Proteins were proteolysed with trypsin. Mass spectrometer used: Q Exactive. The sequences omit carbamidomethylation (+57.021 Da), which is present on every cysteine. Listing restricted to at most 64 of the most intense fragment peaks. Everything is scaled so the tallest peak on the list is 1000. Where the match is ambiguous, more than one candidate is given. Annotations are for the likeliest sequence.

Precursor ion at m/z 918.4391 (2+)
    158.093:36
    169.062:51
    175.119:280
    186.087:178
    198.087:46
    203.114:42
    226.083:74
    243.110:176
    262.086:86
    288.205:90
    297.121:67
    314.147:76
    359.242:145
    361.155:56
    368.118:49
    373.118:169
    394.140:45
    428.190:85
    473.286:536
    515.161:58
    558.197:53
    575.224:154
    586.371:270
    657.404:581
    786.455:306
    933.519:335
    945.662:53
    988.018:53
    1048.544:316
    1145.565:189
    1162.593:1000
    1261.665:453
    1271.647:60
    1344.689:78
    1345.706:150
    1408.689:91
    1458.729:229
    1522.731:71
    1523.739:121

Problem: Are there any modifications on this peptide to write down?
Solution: Yes, namely oxidation on M5.

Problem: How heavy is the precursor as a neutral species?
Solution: Using (m/z − 1.00728) × 2, the mass is 1834.864 Da.

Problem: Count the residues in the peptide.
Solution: Peptide length = 16 residues.

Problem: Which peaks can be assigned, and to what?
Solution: 175.12 y1; 288.21 y2; 359.24 y3; 473.29 y4; 586.37 y5; 657.40 y6; 786.46 y7; 933.52 y8; 1048.54 y9; 1162.59 y10; 1261.67 y11; 1408.69 y12; 1522.73 y13; 186.09 b2; 314.15 b3; 428.19 b4; 575.22 b5; 1145.57 y10-NH3; 1344.69 y12-CH4SO; 169.06 b2-NH3; 297.12 b3-NH3; 558.20 b5-NH3; 158.09 a2; 243.11 internal NQ; 262.09 internal NM(ox); 361.16 internal NM(ox)V; 1523.74 y13 M+1

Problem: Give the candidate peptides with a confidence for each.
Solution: ANQNM(ox)VNDFEAINALR
Est. probability: 0.99

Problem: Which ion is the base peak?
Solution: At m/z 1162.593 the ion is y10, which denotes the last 10 residues (NDFEAINALR), charge 1+.

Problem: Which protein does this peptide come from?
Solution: ATP synthase subunit b (THAPSDRAFT_24864, B8CCH4, Thalassiosira pseudonana), residues 116 to 131.

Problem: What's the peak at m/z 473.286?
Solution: m/z 473.286 is identified as y4, representing the last 4 residues (NALR), charge 1+.